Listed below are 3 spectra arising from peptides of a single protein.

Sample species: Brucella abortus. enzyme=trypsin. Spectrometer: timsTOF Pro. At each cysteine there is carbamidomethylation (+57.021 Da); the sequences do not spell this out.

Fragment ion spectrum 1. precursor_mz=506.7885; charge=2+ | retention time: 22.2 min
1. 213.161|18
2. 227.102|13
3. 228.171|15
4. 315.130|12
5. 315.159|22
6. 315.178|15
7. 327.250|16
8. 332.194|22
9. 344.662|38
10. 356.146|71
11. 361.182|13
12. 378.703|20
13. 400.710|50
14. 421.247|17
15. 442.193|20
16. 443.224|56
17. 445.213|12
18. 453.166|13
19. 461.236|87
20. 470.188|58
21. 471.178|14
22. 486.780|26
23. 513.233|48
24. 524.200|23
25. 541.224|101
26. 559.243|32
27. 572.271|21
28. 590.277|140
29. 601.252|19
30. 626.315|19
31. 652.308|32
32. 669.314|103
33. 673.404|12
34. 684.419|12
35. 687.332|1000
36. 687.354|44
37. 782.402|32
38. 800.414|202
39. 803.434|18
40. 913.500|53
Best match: VLIPEENAK, 0.99
Matched peaks:
y3: 332.194
y4: 461.236
y5: 590.277
y6: 687.332
y7: 800.414
y7++: 400.710
y8: 913.500
b2: 213.161
y4-H2O: 443.224
y5-H2O: 572.271
y6-H2O: 669.314
y7-H2O: 782.402
PE internal: 227.102
ENA internal: 315.130
PEE internal: 356.146
PEEN internal: 470.188
PEENA internal: 541.224

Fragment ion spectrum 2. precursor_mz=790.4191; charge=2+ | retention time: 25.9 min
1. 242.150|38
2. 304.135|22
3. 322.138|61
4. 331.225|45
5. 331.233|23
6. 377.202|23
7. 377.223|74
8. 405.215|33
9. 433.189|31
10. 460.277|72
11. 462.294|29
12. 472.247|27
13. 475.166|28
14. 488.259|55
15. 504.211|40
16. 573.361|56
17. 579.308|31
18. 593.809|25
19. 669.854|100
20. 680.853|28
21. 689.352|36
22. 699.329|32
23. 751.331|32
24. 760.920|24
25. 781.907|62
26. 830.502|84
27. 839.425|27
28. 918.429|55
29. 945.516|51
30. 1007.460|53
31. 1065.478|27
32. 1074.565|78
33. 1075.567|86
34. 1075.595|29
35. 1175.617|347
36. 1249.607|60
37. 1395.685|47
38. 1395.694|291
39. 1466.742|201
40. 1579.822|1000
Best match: IAGYTEDEKLEIAK, 0.99
Matched peaks:
y3: 331.233
y4: 460.277
y5: 573.361
y7: 830.502
y8: 945.516
y9: 1074.565
y10: 1175.617
y11++: 669.854
y12: 1395.694
y13: 1466.742
b3: 242.150
b4: 405.215
b9: 1007.460
b11: 1249.607
y10-H2O++: 579.308
y12-H2O++: 689.352
b5-H2O: 488.259
precursor-NH3++: 781.907
precursor: 1579.822
GYT internal: 322.138
TEDE internal: 475.166
y9 13C: 1075.567

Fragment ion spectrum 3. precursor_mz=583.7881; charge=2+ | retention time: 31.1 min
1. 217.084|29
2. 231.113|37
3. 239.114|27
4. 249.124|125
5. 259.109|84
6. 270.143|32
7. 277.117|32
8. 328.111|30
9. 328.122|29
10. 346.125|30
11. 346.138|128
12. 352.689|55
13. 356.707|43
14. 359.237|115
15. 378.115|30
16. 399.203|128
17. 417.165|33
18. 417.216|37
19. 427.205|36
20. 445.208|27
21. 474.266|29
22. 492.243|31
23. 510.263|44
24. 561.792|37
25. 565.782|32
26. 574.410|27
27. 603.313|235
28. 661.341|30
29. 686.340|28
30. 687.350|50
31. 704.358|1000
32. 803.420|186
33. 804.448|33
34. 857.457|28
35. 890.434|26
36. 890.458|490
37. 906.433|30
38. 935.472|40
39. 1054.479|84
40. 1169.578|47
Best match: EFSVTEDALR, 0.99
Matched peaks:
y3: 359.237
y4: 474.266
y5: 603.313
y6: 704.358
y6++: 352.689
y7: 803.420
y8: 890.458
b2: 277.117
y6-H2O: 686.340
y9-H2O++: 510.263
b2-H2O: 259.109
b3-H2O: 346.138
b4-H2O: 445.208
a2: 249.124
TED-H2O internal: 328.111
TED internal: 346.125

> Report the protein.
Lon protease (lon, P0C113).

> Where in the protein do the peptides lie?
IAGYTEDEKLEIAK (501-514), EFSVTEDALR (531-540), VLIPEENAK (744-752).

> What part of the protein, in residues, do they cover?
Coverage: 33 of 812 residues, 4%.